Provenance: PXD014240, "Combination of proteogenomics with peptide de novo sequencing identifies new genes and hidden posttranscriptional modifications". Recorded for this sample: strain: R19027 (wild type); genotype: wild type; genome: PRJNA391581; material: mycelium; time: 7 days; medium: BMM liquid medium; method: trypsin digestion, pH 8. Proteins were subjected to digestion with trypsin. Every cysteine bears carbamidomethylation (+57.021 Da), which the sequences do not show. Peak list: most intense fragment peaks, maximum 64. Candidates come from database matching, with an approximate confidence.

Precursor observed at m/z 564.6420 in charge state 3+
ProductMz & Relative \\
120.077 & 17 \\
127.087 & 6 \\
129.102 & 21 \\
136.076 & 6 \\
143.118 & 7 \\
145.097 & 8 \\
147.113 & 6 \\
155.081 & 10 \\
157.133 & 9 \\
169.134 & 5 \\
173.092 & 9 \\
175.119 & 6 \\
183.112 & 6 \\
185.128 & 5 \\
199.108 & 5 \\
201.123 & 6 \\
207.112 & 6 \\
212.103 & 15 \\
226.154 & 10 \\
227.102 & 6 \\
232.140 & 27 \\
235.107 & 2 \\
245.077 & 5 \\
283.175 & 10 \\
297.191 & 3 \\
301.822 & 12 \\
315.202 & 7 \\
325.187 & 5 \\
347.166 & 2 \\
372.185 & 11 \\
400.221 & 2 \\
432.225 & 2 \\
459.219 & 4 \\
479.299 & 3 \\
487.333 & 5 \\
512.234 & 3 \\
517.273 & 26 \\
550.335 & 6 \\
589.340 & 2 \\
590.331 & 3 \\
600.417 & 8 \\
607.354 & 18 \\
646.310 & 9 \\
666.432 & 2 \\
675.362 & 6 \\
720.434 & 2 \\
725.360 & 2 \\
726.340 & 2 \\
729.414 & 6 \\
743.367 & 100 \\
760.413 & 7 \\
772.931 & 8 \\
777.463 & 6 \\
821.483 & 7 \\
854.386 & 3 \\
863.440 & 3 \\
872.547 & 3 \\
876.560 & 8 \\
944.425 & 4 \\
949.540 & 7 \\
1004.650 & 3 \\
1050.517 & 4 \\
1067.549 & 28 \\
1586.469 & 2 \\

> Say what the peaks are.
y1 175.119
y2 232.140
y3 347.166
y5 517.273
y6 646.310
y7 743.367
y7^2+ 372.185
y10 1067.549
y13^2+ 675.362
y15^2+ 760.413
b2 173.092
b5 400.221
b9 821.483
b10 949.540
y7-18 725.360
y7-17 726.340
y8-17 854.386
y10-17 1050.517
b2-18 155.081
b3-18 212.103
b4-18 325.187
b7-18 607.354
a2 145.097
internal PE-28 199.108
internal PK 226.154
internal PE 227.102
internal GPK 283.175
internal PEGLN(+0.98) 512.234
internal PKPVQ 550.335

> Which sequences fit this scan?
#1 ATGIGPKPVQPEGLN(+0.98)GR, 99%

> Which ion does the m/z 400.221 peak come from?
The peak at m/z 400.221 is b5: the first 5 residues (ATGIG), charge 1+.